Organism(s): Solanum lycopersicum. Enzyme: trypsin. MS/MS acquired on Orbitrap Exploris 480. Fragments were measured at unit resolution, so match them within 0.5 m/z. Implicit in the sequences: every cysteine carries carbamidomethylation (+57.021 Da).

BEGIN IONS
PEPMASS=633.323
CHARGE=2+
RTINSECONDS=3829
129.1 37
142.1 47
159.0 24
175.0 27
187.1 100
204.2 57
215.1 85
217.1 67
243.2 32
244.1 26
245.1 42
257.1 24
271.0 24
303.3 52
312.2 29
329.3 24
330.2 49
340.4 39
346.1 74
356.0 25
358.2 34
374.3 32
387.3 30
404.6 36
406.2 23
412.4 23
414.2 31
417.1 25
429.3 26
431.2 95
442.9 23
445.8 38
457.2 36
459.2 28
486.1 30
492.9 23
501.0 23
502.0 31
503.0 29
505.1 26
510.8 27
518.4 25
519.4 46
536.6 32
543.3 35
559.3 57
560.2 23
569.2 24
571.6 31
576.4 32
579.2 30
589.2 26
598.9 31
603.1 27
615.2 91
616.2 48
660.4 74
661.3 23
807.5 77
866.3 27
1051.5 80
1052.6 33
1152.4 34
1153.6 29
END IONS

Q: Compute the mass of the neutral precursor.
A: The value is 1264.631 Da, the product of (m/z − 1.00728) and 2.

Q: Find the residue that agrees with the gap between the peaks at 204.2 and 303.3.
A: The interval measures 99.1 and matches valine (V), residue mass 99.1.

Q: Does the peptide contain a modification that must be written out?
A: None.

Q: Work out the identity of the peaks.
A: 204.2 = y2, 303.3 = y3, 374.3 = y4, 431.2 = y5, 559.3 = y7, 660.4 = y8, 807.5 = y9, 1051.5 = y11, 1152.4 = y12, 215.1 = b2, 330.2 = b3, 459.2 = b4, 129.1 = y1-H2O, 312.2 = b3-H2O, 187.1 = a2, 560.2 = y7+i, 661.3 = y8+i, 1052.6 = y11+i, 1153.6 = y12+i

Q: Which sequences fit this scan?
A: ITDEFTGAGAVGK 0.99